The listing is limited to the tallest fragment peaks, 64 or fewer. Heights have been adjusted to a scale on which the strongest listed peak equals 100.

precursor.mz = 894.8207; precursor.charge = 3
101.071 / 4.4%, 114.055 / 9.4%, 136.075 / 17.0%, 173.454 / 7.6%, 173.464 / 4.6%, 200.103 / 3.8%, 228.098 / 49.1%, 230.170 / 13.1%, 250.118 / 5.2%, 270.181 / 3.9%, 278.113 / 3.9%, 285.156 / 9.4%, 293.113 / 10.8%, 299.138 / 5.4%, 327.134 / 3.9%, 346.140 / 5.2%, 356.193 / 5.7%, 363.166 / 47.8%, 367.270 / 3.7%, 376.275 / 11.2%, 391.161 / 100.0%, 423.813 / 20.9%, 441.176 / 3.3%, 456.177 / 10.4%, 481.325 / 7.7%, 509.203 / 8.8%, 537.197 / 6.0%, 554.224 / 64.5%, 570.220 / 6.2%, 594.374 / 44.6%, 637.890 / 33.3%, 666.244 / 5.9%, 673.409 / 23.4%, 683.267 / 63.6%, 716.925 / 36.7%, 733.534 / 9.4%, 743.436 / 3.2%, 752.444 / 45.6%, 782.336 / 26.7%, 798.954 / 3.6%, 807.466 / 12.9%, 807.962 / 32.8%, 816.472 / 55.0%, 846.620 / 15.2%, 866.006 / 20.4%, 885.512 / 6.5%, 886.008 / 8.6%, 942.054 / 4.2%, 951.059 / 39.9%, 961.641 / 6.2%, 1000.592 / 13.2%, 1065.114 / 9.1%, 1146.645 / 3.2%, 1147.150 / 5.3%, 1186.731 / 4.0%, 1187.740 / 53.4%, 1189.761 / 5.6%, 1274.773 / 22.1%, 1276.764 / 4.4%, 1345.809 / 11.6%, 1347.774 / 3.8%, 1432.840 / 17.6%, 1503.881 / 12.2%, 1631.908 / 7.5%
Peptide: [+42.0106]-ANYYEVLGVQASASPEDIK[+229.1629]K[+229.1629] 99%
PTMs: acetylation on the N-terminus, a TMT 6/10/11-plex tag on K19 and a TMT 6/10/11-plex tag on K20
Precursor mass error: +3.2 ppm
Matched intensity: 95%
Bond coverage: 17 of 19
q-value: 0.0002
Protein: DnaJ homolog subfamily B member 8 (DNAJB8, Q8NHS0)
Residues: 2-21
Protein's organism: Homo sapiens
Measured neutral mass: 2681.440 Da
Order not shown by the fragments: L7-G8, P15-E16
Peak annotations: b3 391.161, b4 554.224, b5 683.267, y11++ 816.472, y6 1187.740, b2 228.098, a3 363.166, y10++ 752.444, y6++ 594.374, y14++ 951.059, y9++ 716.925, y7++ 637.890, y11-NH3++ 807.962, b6 782.336, y8++ 673.409, y7 1274.773, y3++ 423.813, y12++ 866.006, y9 1432.840, immonium Y 136.075, y3 846.620, y15++ 1000.592, intact tag 230.170, y11-H2O++ 807.466, y10 1503.881, y8 1345.809, y1 376.275, internal YE 293.113, internal YYE 456.177, y2 733.534, b1 114.055, internal GVQ 285.156, y16++ 1065.114, y13-NH3++ 886.008, y4++ 481.325, y13-H2O++ 885.512, internal NYYE 570.220, y4 961.641, b4-NH3 537.197, b5-NH3 666.244, internal GVQA 356.193, internal YY-CO 299.138, y17++ isotope 1147.150, internal NY-CO 250.118, immonium Q 101.071, y14-H2O++ 942.054, internal YY 327.134, internal NY 278.113, internal VLG 270.181, a2 200.103, y2++ 367.270, internal NYY 441.176, y17++ 1146.645, y10-H2O++ 743.436

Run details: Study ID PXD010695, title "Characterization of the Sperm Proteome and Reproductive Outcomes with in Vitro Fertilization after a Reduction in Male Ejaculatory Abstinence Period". The sample is from Homo sapiens. Sample conditions: material: sperm from semen; clinical group: normal. The digestion used trypsin. Peptides were fragmented with HCD and the spectra were recorded on Orbitrap Fusion.